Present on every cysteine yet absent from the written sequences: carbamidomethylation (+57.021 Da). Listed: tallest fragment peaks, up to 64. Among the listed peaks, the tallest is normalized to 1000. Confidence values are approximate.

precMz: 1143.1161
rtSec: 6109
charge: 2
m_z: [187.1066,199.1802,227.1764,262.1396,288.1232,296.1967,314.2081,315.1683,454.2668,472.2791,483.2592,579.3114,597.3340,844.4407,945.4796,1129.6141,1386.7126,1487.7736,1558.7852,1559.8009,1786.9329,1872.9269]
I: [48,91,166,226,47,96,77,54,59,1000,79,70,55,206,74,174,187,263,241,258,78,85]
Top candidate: LISVSNLATGEAALTGESVPIDK
Confidence in the match: 99%
Close rivals: -
Theoretical neutral mass: 2284.2162 Da
Precursor mass error: +0.6 ppm
Matched intensity: 92%
Cleavages seen: 11 of 22
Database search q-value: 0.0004
Neutral mass: 2284.218 Da
Labelled peaks: 187.1066 internal SV | 199.1802 a2 | 227.1764 b2 | 262.1396 y2 | 296.1967 b3-H2O | 314.2081 b3 | 315.1683 internal SNL | 454.2668 y4-H2O | 472.2791 y4 | 597.3340 b6-NH3 | 844.4407 y8 | 945.4796 y9 | 1129.6141 y11 | 1386.7126 y14 | 1487.7736 y15 | 1558.7852 y16 | 1559.8009 y16 iso1 | 1872.9269 y19

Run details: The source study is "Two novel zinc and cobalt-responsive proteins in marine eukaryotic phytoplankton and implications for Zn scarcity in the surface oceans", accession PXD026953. Log-phase biomass pooled from duplicate cultures; SDS/HEPES lysis, DTT/iodoacetamide, magnetic bead (SP3-like) cleanup, overnight trypsin digestion; reverse-phase LC-MS/MS on a Q Exactive, technical triplicate injections, spectral counting. Sample details: organism: Thalassiosira pseudonana; strain: CCMP1335; material: whole cells; treatment: cobalt added (no zinc); time: log phase; medium: EDTA-buffered trace metal seawater medium. Cleaved with trypsin. Mass spectrometer: Q Exactive.